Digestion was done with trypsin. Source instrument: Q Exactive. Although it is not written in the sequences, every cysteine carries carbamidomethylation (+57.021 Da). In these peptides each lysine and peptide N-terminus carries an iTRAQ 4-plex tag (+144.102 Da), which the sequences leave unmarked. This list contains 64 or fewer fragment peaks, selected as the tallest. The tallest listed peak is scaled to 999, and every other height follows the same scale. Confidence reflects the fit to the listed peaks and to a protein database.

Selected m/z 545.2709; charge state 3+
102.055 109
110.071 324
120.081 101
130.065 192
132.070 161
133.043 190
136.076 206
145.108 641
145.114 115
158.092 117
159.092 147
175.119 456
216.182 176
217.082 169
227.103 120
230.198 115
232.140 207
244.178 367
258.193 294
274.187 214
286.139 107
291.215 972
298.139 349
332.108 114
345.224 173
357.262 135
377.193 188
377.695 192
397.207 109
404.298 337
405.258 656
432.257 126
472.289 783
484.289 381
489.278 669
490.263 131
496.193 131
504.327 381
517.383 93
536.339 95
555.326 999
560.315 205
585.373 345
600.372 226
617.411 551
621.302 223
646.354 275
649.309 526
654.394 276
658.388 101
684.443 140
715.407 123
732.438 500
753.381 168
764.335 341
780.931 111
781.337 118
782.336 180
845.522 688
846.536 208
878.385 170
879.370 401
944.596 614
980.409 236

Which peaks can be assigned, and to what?
102.055	imm E
133.043	imm C(cam)
145.108	cleaved tag
158.092	y1-NH3
175.119	y1
230.198	a1
232.140	y2
258.193	b1
298.139	int. PEA
332.108	int. TDD
345.224	y3
397.207	int. PEAV
432.257	y4
484.289	b3
489.278	y5
555.326	b4
649.309	y6
654.394	b5
764.335	y7
879.370	y8
980.409	y9

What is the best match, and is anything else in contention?
LPEAVTDDCGSLGR
Reliability: secure, 99%

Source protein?
Prominin-2 (Prom2, Q3UUY6), residues 22 to 35.

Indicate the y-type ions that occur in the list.
y1, y2, y3, y4, y5, y6, y7, y8 and y9.

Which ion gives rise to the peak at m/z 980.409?
It is y9 at m/z 980.409: the last 9 residues (TDDCGSLGR), charge 1+.